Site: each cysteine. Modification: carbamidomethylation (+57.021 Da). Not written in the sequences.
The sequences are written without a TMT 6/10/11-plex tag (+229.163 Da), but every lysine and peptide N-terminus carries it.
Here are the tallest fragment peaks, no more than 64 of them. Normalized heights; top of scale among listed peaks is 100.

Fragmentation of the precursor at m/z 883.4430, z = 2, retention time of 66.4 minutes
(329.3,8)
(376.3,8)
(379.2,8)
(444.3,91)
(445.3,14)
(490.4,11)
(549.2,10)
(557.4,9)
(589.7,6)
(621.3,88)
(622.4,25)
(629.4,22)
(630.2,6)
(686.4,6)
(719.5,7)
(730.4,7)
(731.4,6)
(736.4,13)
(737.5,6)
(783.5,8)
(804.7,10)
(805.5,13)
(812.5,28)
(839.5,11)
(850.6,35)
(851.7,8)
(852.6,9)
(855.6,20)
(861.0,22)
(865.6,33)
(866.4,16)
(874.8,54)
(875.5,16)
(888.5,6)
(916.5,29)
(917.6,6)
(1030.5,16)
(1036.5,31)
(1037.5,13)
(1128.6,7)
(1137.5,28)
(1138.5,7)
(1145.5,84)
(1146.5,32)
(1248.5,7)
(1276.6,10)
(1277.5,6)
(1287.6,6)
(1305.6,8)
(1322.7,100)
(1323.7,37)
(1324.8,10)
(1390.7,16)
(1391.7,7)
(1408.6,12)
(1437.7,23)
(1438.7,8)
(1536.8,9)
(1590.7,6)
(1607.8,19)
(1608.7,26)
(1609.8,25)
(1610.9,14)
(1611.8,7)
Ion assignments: 376.3: y1 | 490.4: y2 | 621.3: y3 | 736.4: y4 | 850.6: y5 | 1036.5: y7 | 1137.5: y8 | 1322.7: y10 | 1437.7: y11 | 329.3: b1 | 444.3: b2 | 629.4: b4 | 730.4: b5 | 916.5: b7 | 1030.5: b8 | 1145.5: b9 | 1276.6: b10 | 1390.7: b11 | 1305.6: y10-NH3 | 1128.6: b9-NH3 | 888.5: a7 | 874.8: prec-H2O 2+ | 445.3: b2 isotope | 622.4: y3 isotope | 737.5: y4 isotope | 851.7: y5 isotope | 917.6: b7 isotope | 1037.5: y7 isotope | 1138.5: y8 isotope | 1146.5: b9 isotope | 1277.5: b10 isotope | 1323.7: y10 isotope | 1391.7: b11 isotope | 1438.7: y11 isotope
Best hit: VDGQTGENDMNK
Match probability: 99%
Also possible: none in contention
PTMs: only the fixed ones; Calculated monoisotopic mass: 1764.8718 Da; Precursor mass error: -0.2 ppm; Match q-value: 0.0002; Species: Homo sapiens; Observed mass: 1764.871 Da; Order not fixed by the main ion series: G3-Q4, G6-E7

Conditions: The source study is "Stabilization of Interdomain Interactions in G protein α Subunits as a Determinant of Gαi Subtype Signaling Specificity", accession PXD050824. Taxon: Homo sapiens. On-bead tryptic digestion of proximity-labeled proteins, TMT 11-plex labeling, high-pH reversed-phase fractionation into eight fractions; nanoLC C18 50 cm, Orbitrap Fusion with multinotch SPS-MS3 quantitation. Protease: trypsin. Instrument: Orbitrap Fusion; fragmentation: CID. Fragments were measured at unit resolution, so match them within 0.5 m/z.